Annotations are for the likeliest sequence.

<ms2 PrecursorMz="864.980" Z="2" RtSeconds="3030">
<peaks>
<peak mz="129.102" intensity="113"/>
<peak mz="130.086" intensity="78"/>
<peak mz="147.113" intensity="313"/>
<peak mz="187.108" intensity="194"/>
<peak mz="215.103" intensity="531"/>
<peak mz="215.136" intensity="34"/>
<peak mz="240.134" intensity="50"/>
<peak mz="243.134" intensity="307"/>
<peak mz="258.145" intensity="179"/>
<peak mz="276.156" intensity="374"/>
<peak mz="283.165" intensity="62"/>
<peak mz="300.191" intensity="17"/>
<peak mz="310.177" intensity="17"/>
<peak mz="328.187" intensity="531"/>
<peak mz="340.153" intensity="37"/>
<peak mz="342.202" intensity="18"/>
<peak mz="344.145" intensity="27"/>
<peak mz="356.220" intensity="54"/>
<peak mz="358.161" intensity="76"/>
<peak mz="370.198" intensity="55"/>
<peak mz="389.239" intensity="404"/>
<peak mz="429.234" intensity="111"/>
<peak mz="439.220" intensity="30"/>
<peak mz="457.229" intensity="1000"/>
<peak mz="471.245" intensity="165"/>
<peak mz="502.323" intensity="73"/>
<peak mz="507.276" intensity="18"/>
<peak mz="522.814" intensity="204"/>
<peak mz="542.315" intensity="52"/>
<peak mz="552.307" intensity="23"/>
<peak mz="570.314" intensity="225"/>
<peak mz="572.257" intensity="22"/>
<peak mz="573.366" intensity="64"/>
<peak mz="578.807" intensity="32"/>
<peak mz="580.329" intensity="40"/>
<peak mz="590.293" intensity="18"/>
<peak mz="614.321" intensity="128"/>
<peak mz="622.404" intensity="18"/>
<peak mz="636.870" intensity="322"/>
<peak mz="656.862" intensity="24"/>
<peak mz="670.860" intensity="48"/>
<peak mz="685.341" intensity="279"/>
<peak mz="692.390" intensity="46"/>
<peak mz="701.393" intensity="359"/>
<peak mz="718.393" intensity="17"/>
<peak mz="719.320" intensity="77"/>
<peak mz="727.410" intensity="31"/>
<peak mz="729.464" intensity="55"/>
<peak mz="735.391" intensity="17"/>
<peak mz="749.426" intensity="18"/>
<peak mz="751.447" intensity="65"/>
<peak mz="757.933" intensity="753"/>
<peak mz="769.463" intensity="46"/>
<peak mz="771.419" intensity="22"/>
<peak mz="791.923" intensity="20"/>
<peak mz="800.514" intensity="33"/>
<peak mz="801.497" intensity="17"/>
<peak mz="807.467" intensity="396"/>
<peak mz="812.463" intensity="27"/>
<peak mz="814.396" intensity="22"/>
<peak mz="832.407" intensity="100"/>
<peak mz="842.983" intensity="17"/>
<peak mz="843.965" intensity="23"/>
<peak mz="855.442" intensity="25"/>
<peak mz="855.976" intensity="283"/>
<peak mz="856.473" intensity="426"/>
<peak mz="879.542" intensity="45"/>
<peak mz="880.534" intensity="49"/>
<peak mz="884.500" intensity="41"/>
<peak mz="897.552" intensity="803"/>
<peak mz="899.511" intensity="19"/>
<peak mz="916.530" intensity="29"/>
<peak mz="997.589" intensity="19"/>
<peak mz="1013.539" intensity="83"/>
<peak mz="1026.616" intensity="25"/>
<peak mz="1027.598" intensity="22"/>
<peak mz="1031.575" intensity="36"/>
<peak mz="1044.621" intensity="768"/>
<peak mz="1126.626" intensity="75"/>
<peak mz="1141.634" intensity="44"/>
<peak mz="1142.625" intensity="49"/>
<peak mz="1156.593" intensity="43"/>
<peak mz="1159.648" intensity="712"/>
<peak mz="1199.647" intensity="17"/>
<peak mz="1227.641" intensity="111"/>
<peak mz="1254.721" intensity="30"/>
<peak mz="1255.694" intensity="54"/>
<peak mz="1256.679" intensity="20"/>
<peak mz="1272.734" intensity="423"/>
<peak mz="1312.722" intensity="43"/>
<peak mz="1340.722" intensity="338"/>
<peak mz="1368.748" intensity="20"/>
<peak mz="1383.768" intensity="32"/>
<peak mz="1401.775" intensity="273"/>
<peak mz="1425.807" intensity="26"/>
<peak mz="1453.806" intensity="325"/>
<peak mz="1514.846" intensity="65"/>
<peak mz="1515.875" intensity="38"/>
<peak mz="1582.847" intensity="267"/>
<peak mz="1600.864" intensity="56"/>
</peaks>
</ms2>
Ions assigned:
147.11  y1 +K
276.16  y2 +E
389.24  y3 +L
502.32  y4 +I
573.37  y5 +A
729.46  y6 +R
897.55  y8 +PA
1044.62  y9 +F
522.81  y9^2
1159.65  y10 +D
580.33  y10^2
1272.73  y11 +I
636.87  y11^2
1401.78  y12 +E
701.39  y12^2
1514.85  y13 +L
757.93  y13^2
807.47  y14^2 +V
215.10  b2 +DV
328.19  b3 +L
457.23  b4 +E
570.31  b5 +I
685.34  b6 +D
832.41  b7 +F
1156.59  b10 +PAR
578.81  b10^2
1227.64  b11 +A
614.32  b11^2
1340.72  b12 +I
670.86  b12^2
1453.81  b13 +L
727.41  b13^2
1582.85  b14 +E
791.92  b14^2
129.10  y1-H2O
130.09  y1-NH3
258.15  y2-H2O
879.54  y8-H2O
880.53  y8-NH3
1026.62  y9-H2O
1027.60  y9-NH3
1141.63  y10-H2O
1142.63  y10-NH3
1254.72  y11-H2O
1255.69  y11-NH3
1383.77  y12-H2O
692.39  y12-H2O^2
749.43  y13-NH3^2
310.18  b3-H2O
439.22  b4-H2O
552.31  b5-H2O
814.40  b7-H2O
187.11  a2
300.19  a3
429.23  a4
542.32  a5
1199.65  a11
1312.72  a12
1425.81  a13
855.98  precursor-H2O^2
856.47  precursor-NH3^2
243.13  int(LE)
340.15  int(EID-H2O)
342.20  int(VLE)
356.22  int(LEI)
358.16  int(EID)
471.25  int(LEID)
622.40  int(PARAIL)
Potential peptides:
#1 DVLEIDFPARAILEK, probability 99%
Chemical formula: C79H129N19O24
Calculated mass: 1727.9458 Da
Explained intensity: 92%
Bonds covered: 13 of 14

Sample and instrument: The sample: run type: standard. Tandem mass spectra were obtained by HCD. These are synthetic peptides, not a digest.